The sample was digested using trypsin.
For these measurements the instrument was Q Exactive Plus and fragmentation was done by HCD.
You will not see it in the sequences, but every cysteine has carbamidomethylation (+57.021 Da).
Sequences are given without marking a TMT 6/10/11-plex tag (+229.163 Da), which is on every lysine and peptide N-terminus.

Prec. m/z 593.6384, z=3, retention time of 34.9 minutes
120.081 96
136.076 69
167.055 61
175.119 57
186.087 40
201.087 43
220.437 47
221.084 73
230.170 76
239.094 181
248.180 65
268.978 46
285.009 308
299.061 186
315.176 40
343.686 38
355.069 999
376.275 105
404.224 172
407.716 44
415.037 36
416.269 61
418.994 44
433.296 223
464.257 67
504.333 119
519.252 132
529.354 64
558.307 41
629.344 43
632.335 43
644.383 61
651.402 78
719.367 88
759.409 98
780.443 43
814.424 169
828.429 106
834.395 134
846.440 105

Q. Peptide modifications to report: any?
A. No.

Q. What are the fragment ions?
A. 175.119 is y1, 230.170 is intact tag, 404.224 is y4, 416.269 is b2, 519.252 is y5, 529.354 is b3, 632.335 is y6, 644.383 is b4, 719.367 is y7, 759.409 is b5, 828.429 is b6-H2O, 834.395 is y8, 846.440 is b6

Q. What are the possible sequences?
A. SVLDDSVDSLDGATR
Certainty: very high
Close rivals: none in contention
Looks chimeric with: AEQAGQIAEFAGK (3+, m/z 593.34): 376.275 is y1, 433.296 is y2, 504.333 is y3, 558.307 is b3, 629.344 is b4, 651.402 is y4, 780.443 is y5, 814.424 is b6